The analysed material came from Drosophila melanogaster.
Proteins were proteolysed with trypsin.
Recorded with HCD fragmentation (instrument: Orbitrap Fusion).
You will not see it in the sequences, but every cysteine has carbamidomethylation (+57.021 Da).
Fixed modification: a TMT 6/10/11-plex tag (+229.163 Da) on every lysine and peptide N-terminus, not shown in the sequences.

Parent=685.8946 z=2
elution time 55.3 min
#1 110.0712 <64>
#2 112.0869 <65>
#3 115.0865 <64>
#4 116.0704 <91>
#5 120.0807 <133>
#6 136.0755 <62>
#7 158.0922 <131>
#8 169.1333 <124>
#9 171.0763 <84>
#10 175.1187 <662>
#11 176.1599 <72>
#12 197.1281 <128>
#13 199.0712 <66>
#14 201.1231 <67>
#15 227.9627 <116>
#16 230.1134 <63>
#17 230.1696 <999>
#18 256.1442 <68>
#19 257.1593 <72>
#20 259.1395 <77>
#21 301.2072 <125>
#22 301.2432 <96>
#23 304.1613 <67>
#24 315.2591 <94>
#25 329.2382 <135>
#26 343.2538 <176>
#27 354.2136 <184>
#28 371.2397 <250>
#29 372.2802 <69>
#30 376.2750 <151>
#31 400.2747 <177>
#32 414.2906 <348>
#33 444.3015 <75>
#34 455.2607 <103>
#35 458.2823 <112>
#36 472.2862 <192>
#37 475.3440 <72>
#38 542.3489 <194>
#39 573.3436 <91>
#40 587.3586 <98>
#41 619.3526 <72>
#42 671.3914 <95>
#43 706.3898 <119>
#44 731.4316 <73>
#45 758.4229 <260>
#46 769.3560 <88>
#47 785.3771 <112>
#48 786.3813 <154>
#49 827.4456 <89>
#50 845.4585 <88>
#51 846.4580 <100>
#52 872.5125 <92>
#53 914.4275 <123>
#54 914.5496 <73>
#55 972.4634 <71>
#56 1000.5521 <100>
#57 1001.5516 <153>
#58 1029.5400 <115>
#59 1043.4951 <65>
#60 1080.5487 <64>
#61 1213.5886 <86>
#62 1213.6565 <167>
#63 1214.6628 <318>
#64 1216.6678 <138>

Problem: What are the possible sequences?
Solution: LTENALEPVR (very strong)

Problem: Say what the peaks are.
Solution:
- 112.09: imm(R-NH3)
- 158.09: y1-NH3
- 175.12: y1
- 230.17: whole tag
- 257.16: y2-NH3
- 315.26: a1
- 343.25: b1
- 354.21: y3-NH3
- 371.24: y3
- 444.30: b2
- 573.34: b3
- 758.42: b5
- 1000.55: b7

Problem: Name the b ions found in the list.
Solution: b1, b2, b3, b5 and b7.

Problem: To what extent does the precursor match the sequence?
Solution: From the calculated m/z, 685.8957, an error of -1.6 ppm follows.

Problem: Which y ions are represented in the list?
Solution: y1 and y3.